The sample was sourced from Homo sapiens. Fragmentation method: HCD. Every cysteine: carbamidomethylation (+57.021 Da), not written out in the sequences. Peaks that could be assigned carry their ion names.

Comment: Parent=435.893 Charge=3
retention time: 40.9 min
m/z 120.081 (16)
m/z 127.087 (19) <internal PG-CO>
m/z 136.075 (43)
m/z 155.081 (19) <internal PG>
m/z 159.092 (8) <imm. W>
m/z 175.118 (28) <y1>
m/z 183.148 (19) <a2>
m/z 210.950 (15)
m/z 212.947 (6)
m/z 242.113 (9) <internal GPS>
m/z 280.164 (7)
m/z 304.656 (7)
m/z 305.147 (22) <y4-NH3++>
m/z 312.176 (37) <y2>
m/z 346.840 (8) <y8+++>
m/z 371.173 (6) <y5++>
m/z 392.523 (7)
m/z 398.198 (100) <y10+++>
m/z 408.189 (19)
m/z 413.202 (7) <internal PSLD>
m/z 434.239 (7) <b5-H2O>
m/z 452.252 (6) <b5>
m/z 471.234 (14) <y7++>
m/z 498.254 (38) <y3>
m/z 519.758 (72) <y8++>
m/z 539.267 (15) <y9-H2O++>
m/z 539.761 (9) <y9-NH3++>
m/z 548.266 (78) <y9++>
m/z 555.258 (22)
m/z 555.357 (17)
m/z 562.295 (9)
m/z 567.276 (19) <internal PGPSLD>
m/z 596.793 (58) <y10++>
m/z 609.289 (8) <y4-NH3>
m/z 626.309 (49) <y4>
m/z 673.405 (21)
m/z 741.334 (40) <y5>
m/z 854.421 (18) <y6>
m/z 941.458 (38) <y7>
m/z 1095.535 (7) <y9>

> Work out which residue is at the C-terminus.
R, arginine.

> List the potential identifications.
LPGPSLDQWHR
How sure: 99%